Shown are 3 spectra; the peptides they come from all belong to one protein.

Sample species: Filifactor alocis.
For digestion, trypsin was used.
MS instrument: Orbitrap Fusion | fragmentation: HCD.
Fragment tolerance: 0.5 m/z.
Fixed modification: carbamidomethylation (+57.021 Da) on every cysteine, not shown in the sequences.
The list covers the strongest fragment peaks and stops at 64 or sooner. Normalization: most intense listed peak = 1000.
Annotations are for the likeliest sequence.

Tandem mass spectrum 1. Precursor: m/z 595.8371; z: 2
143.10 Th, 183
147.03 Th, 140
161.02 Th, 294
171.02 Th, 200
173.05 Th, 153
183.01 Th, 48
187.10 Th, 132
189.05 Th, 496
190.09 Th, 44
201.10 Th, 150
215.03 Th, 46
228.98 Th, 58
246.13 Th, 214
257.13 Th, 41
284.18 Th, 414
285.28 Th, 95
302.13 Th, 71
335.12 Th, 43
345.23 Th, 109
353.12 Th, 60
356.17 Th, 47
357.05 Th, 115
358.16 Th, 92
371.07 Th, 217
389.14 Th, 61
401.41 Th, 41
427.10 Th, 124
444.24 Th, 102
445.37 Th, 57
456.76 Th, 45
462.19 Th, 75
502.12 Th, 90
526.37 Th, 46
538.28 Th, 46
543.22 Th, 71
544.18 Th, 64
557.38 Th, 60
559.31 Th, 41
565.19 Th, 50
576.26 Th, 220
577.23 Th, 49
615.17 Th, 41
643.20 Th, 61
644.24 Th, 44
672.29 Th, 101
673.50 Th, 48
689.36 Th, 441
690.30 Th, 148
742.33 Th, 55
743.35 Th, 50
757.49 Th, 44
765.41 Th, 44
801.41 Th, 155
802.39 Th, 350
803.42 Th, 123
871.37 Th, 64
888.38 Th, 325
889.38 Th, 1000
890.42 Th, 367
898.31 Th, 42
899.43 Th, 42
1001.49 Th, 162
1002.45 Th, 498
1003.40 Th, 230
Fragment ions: 889.38: y8+, 1002.45: y9+, 189.05: b2+, 689.36: y6+, 284.18: b3-H2O+, 890.42: y8+ 13C, 802.39: y7+, 161.02: a2+, 1003.40: y9+ 13C, 576.26: y5+, 371.07: b4-H2O+, 246.13: y2+, 171.02: b2-H2O+, 690.30: y6+ 13C, 147.03: y1+, 803.42: y7+ 13C, 345.23: y6++, 444.24: y4-H2O+, 672.29: y6-NH3+, 502.12: b5+ or y9++, 462.19: y4+, 302.13: b3+, 871.37: y8-H2O+, 389.14: b4+, 577.23: y5+ 13C, 559.31: y5-NH3+, 615.17: b6+
Top hit: STLSLLNSEVK
P(correct): 99%
Other candidates: none in contention

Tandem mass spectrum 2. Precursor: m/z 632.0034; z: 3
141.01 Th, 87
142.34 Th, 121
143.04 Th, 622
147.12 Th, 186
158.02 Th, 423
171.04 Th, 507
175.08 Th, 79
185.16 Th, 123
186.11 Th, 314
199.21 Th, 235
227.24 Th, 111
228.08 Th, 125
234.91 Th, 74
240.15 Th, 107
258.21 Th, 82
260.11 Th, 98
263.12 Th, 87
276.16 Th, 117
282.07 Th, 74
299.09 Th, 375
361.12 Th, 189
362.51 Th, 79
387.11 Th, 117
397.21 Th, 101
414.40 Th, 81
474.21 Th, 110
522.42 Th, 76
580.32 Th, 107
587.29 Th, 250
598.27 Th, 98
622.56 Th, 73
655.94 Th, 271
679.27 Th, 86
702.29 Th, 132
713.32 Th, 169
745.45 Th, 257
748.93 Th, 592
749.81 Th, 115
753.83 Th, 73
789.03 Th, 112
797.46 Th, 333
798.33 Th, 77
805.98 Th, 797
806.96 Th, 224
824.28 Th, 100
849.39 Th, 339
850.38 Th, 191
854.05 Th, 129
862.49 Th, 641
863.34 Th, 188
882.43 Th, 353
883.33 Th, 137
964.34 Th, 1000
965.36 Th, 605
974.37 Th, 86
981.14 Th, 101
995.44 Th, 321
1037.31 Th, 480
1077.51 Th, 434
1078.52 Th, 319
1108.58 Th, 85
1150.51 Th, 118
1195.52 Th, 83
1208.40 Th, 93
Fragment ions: 805.98: y14++, 862.49: y15++, 143.04: a2+, 748.93: y13++, 171.04: b2+, 882.43: y7+, 995.44: y8+, 655.94: y11++, 745.45: y6+, 147.12: y1+, 713.32: y12++, 883.33: y7+ 13C, 387.11: y3-NH3+, 276.16: y2+, 598.27: y10++, 1108.58: y9+, 1195.52: y10+
Top hit: AVINADDSLLHDLIQEK
P(correct): 99%
Other candidates: none in contention

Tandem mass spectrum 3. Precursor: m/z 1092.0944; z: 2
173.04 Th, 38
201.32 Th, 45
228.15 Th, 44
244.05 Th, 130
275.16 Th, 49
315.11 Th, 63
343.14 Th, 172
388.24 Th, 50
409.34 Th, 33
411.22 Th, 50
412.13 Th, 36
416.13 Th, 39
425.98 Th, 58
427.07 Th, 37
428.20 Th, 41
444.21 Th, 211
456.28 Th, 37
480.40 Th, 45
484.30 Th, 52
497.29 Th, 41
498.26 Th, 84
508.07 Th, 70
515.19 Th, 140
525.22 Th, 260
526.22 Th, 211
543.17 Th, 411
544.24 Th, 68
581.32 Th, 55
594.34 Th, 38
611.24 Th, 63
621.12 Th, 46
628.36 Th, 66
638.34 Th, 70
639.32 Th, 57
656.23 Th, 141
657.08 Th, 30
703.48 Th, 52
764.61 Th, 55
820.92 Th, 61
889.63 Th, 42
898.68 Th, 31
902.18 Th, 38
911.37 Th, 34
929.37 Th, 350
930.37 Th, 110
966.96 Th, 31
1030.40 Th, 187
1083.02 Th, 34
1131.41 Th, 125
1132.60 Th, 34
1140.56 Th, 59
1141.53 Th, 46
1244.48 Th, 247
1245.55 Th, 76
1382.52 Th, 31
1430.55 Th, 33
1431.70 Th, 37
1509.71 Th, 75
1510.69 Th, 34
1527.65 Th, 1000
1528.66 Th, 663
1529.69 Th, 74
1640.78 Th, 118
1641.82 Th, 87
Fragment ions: 1527.65: y14+, 1528.66: y14+ 13C, 543.17: b5+, 929.37: y8+, 525.22: b5-H2O+, 1244.48: y11+, 444.21: b4+, 1030.40: y9+, 656.23: b6+, 515.19: a5+, 1131.41: y10+, 1640.78: y15+, 930.37: y8+ 13C, 1641.82: y15+ 13C, 1245.55: y11+ 13C, 1509.71: y14-H2O+, 638.34: b6-H2O+, 544.24: b5+ 13C, 628.36: a6+, 315.11: b3+, 820.92: y15++, 425.98: b4-H2O+, 388.24: y3+, 275.16: y2+, 416.13: a4+, 173.04: a2+, 1132.60: y10+ 13C, 1083.02: p-H2O++, 1430.55: y13+, 657.08: b6+ 13C
Top hit: SLNEVIPSVLTTPESLDLQK
P(correct): 99%
Other candidates: none in contention

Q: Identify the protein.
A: UDP-N-acetylmuramoyl-L-alanyl-D-glutamate--2, 6-diaminopimelate ligase (murE, D6GSN8).

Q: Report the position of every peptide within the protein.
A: SLNEVIPSVLTTPESLDLQK (141-160), AVINADDSLLHDLIQEK (231-247), STLSLLNSEVK (286-296).

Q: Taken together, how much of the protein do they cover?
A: The protein has 510 residues and they cover 48 of them (9%).